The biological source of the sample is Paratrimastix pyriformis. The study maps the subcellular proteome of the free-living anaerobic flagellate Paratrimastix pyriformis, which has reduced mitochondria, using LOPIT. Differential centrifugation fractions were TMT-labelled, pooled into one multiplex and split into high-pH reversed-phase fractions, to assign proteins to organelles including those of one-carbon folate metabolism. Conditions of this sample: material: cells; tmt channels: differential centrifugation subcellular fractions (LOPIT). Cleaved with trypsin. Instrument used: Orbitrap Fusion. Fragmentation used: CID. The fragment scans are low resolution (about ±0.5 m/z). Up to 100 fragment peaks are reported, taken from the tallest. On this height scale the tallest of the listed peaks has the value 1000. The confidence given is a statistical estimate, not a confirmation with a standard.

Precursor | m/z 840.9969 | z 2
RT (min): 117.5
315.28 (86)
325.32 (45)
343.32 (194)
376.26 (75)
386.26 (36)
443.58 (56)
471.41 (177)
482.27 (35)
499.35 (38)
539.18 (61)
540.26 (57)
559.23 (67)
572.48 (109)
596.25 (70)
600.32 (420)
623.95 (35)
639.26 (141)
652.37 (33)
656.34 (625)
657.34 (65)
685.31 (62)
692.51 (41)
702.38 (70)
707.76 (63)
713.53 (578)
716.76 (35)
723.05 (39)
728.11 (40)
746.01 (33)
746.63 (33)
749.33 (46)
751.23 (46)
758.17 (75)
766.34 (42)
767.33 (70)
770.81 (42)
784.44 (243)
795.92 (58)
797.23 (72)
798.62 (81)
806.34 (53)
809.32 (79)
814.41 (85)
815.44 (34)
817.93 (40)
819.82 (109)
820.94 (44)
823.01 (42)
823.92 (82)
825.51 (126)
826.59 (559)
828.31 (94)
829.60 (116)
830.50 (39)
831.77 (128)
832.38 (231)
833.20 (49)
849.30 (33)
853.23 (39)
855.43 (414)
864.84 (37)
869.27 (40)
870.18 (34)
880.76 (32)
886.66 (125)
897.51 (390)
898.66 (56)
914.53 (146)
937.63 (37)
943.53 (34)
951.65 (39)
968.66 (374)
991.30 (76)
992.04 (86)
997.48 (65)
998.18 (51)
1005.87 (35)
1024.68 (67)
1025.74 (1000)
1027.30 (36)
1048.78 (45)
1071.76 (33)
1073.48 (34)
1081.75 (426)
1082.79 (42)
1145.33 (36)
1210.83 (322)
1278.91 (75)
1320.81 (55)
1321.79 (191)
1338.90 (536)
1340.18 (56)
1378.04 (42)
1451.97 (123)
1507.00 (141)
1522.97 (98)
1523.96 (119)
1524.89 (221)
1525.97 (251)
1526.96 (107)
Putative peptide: [TMT6plex]-IQELLAQPGVVER
Match confidence: very high, 99%
Other possibilities: n/a
Chemical formula: C72[13C]4H130N19[15N]O22 | Share of listed intensity explained: 61% | Cleavages seen: 10 of 12 | Protein match: Glutathione synthetase (PAPYR_1875, A0ABQ8URH2) | Position in protein: 365-377 | Organism: Paratrimastix pyriformis | Residues the ladder does not order: P8-V10
Ions assigned:
m/z 656.34: y6
m/z 784.44: y7
m/z 855.43: y8
m/z 968.66: y9
m/z 1081.75: y10
m/z 1210.83: y11
m/z 1338.90: y12
m/z 343.32: b1
m/z 471.41: b2
m/z 600.32: b3
m/z 713.53: b4
m/z 826.59: b5
m/z 897.51: b6
m/z 1025.74: b7
m/z 1278.91: b10
m/z 1378.04: b11
m/z 1507.00: b12
m/z 386.26: y3-17
m/z 951.65: y9-17
m/z 1320.81: y12-18
m/z 1321.79: y12-17
m/z 315.28: a1
m/z 572.48: a3
m/z 798.62: a5
m/z 832.38: precursor-18^2
m/z 657.34: y6 M+1
m/z 898.66: b6 M+1
m/z 1082.79: y10 M+1